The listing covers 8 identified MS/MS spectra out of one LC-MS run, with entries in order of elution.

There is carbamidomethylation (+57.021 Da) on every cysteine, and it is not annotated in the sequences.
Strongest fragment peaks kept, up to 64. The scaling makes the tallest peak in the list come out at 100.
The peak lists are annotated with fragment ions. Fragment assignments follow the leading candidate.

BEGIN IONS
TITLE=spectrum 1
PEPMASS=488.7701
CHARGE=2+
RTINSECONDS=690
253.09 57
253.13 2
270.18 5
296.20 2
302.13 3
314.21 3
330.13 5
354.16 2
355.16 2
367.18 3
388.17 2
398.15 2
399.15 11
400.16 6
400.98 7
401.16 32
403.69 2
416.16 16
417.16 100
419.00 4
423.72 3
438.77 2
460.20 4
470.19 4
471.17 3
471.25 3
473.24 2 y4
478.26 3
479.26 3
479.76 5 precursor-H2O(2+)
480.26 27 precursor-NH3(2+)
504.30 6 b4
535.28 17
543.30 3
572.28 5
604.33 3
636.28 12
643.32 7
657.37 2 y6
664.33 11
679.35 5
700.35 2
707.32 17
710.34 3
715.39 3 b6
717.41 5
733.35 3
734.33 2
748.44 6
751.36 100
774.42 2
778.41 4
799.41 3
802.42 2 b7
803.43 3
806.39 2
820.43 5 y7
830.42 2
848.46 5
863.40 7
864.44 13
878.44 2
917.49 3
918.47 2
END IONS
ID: RYALPNSR, probability 90%

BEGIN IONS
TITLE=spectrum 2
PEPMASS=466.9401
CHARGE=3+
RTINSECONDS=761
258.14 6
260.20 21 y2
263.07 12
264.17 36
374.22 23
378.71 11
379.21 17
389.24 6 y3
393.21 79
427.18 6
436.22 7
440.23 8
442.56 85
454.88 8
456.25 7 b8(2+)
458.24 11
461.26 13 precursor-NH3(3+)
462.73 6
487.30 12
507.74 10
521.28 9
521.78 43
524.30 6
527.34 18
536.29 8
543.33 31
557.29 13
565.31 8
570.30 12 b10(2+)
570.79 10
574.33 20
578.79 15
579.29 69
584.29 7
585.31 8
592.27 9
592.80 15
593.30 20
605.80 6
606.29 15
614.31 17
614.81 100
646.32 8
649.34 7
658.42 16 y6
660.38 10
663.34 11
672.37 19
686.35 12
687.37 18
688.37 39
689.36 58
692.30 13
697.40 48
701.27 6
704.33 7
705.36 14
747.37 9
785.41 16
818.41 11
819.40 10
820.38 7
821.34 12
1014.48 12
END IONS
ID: RKQAEQGIVELK, probability 90%

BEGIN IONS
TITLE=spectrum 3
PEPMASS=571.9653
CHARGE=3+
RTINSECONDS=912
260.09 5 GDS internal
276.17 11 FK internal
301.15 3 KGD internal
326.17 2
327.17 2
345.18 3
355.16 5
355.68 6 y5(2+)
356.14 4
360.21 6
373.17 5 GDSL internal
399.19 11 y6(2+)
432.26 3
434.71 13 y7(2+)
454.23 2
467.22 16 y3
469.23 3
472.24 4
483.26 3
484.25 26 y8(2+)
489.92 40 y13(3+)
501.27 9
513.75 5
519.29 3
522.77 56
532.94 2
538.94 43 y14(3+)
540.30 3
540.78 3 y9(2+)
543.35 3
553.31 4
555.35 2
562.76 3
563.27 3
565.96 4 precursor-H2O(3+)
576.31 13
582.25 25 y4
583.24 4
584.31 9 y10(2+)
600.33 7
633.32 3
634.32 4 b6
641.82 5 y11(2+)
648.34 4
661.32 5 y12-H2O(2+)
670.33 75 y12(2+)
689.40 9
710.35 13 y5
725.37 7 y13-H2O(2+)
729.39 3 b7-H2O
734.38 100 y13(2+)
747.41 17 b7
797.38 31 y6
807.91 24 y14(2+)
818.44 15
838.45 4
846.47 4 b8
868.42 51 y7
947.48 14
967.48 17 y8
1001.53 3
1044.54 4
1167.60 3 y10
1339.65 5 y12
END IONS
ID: VFKGDSLVASKDYER, probability 99%

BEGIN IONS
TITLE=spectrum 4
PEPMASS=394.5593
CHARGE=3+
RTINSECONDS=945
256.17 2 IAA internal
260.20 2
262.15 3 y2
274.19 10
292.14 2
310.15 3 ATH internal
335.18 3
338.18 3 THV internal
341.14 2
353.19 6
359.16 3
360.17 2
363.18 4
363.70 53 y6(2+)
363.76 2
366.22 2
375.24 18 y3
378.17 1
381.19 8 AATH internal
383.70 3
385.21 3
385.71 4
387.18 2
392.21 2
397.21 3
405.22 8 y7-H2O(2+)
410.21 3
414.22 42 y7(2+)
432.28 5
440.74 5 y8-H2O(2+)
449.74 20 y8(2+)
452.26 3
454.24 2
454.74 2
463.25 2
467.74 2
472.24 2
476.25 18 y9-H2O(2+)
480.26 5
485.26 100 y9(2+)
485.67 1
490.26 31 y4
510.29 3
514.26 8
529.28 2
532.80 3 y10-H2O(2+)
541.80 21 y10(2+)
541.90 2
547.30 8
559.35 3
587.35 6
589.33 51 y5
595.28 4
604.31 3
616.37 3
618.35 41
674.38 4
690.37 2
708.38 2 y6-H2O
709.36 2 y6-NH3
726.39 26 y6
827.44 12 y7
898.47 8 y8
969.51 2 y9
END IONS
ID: VIAATHVDLSR, probability 99%

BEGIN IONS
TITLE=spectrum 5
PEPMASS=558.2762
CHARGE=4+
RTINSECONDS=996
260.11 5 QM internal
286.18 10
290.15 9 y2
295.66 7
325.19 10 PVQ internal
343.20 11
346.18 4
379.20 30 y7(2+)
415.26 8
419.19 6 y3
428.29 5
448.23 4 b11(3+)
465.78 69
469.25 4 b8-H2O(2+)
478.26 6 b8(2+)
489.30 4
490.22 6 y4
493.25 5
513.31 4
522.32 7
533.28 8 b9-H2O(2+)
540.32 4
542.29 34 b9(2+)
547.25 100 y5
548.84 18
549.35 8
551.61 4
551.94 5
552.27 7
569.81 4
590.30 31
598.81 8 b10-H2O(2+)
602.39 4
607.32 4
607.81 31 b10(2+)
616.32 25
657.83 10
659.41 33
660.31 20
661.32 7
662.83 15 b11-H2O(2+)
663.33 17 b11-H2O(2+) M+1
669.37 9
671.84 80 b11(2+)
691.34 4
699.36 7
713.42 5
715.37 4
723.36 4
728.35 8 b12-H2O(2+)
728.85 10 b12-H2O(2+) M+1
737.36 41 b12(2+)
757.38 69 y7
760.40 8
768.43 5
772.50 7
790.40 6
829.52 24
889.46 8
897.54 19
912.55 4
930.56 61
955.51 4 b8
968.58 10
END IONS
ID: EKLNHHPVQMQMPIGAEDR, probability 99%

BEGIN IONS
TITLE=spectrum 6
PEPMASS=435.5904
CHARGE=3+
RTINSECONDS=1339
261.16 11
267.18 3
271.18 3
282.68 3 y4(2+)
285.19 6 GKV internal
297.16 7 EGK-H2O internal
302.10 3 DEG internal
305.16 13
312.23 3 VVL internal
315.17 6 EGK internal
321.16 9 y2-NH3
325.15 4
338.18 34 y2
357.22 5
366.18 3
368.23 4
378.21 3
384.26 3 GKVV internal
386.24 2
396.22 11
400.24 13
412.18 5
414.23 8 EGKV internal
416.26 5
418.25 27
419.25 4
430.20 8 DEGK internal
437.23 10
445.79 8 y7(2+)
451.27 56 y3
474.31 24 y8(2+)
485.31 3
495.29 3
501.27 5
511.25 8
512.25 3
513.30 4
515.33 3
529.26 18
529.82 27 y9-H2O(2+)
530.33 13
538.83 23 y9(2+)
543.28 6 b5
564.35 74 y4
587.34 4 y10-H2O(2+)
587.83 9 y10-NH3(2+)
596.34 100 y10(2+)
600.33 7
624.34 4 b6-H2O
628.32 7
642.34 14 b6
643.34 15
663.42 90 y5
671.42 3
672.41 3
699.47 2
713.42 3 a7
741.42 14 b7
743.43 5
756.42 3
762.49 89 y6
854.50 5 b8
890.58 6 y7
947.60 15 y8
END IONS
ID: IDEGKVVLLYR, probability 99%

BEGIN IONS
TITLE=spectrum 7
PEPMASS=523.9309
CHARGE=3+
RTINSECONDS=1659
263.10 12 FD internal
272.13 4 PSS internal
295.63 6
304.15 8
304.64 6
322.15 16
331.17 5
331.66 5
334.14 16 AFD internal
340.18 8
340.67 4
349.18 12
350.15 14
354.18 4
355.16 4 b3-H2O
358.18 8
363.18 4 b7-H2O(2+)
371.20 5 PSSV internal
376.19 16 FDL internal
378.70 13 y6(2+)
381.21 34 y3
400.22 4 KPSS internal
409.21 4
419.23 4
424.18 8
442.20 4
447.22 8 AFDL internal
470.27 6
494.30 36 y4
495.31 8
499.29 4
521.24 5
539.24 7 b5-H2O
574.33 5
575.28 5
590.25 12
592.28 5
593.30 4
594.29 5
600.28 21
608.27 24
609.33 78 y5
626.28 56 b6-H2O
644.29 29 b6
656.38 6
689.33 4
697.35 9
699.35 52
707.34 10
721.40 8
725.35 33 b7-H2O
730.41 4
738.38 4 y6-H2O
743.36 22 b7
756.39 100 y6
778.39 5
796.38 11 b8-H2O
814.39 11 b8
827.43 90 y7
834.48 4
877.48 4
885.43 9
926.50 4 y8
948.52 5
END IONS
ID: EDKPSSVAFDLFSK, probability 90%

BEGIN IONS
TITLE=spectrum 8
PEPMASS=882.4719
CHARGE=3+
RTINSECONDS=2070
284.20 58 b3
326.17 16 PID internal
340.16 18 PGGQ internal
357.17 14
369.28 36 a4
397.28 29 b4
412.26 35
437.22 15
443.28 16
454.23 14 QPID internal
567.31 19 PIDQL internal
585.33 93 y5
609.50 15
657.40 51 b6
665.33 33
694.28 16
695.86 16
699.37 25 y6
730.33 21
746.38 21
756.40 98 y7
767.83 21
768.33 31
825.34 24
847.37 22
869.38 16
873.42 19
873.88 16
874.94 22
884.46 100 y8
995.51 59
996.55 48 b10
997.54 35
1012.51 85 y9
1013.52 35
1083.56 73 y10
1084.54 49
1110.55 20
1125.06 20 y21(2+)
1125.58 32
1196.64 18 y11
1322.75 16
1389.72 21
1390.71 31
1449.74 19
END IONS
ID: ILGLPYPGGQPIDQLAQQGNPEAIR, probability 90%

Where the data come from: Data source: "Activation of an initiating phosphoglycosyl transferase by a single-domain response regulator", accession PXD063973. Organism: Myxococcus xanthus DK 1622. Cleavage enzyme: trypsin. Precursors were fragmented using HCD; instrument: Orbitrap Exploris 480.